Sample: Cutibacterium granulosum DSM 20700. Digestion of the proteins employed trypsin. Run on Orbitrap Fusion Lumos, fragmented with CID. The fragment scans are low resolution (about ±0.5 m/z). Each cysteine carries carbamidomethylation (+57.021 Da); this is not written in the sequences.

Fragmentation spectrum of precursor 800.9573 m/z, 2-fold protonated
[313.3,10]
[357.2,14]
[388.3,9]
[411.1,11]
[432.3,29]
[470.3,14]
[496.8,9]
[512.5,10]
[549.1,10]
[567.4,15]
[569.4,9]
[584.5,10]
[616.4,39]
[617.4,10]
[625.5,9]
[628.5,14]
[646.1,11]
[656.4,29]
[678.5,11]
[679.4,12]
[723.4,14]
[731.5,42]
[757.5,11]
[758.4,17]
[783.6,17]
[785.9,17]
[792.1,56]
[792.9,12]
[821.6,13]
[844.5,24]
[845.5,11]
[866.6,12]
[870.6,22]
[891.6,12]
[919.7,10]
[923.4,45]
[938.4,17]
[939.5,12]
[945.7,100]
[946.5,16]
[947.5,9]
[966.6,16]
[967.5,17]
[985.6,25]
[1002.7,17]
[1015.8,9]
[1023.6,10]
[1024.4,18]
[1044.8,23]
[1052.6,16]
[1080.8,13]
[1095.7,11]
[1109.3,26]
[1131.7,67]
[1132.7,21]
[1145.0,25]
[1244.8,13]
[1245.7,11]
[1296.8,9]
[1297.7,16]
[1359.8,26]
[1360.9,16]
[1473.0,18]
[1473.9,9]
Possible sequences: {"KLDLWTIDALSVAR": 0.99}
Elemental formula: C73H121N19O21 | Calculated mass: 1599.8984 Da | Intensity explained: 52% | Cleavages seen: 8 of 13 | Order not fixed by the main ion series: K1-L2, A9-L10, S11-R14
Marked peaks: 357.2 [b3] | 432.3 [y4] | 470.3 [b4] | 616.4 [y6] | 617.4 [y6 isotope] | 628.5 [a5] | 656.4 [b5] | 731.5 [y7] | 757.5 [b6] | 792.1 [p-18^2+] | 844.5 [y8] | 845.5 [y8 isotope] | 870.6 [b7] | 945.7 [y9] | 946.5 [y9 isotope] | 967.5 [b8-18] | 985.6 [b8] | 1131.7 [y10] | 1132.7 [y10 isotope] | 1244.8 [y11] | 1245.7 [y11 isotope] | 1359.8 [y12] | 1360.9 [y12 isotope]